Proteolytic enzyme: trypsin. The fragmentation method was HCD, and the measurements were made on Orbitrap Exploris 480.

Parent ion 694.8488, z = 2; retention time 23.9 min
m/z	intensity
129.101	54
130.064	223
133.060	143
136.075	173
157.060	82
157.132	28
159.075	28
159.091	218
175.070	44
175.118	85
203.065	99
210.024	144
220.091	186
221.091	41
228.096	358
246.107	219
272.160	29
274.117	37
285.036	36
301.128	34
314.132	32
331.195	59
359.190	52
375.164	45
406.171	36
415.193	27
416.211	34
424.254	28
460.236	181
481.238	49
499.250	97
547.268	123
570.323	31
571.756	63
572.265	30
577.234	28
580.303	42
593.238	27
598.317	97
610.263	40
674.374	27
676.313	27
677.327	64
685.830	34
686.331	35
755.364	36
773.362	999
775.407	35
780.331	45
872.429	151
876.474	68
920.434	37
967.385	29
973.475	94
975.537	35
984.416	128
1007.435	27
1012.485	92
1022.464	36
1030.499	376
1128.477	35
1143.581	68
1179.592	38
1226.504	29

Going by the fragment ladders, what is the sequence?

The precursor m/z of 694.8488 at charge 2+ translates to a neutral mass of 1387.683 Da.

Stepping through the y ions from the C-terminus, beginning from water plus a proton (19.018):
y 460.236: +441.218 = a gap (residues unknown)
y 547.268: +87.032 = S
y 676.313: +129.045 = E
y 773.362: +97.049 = P
y 872.429: +99.067 = V
y 973.475: +101.046 = T
y 1030.499: +57.024 = G
y 1143.581: +113.082 = L/I
Difference between MH+ and the last y ion: 245.11 = a gap (residues unknown)

b-ion series, N-terminus onward, starting at 1.007 (a proton):
b2 175.070: +174.063 = a gap consistent with S + S
b3 246.107: +71.037 = A
b4 359.190: +113.083 = L/I
b5 416.211: +57.021 = G

These steps get as far as <174.063>ALGTVPES<441.218>, leaving the gaps open. Read L as L or I.

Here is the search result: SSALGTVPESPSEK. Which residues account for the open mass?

174.063: SS, 174.064 by calculation
441.218: PSEK, 441.222 by calculation
The peptide's calculated mass is 1387.683 Da.

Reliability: 99%
Peak assignments: 773.362 (y7) | 1030.499 (y10) | 228.096 (b3-18) | 246.107 (b3) | 460.236 (y4) | 872.429 (y8) | 547.268 (y5) | 499.250 (b6-18) | 598.317 (b7-18) | 973.475 (y9) | 1012.485 (y10-18) | 157.060 (b2-18) | 1143.581 (y11) | 331.195 (a4) | 129.101 (y1-18) | 359.190 (b4) | 175.070 (b2) | 686.331 (precursor-17^2) | 416.211 (b5) | 314.132 (internal PES) | 272.160 (internal SAL) | 159.075 (internal SA) | 676.313 (y6)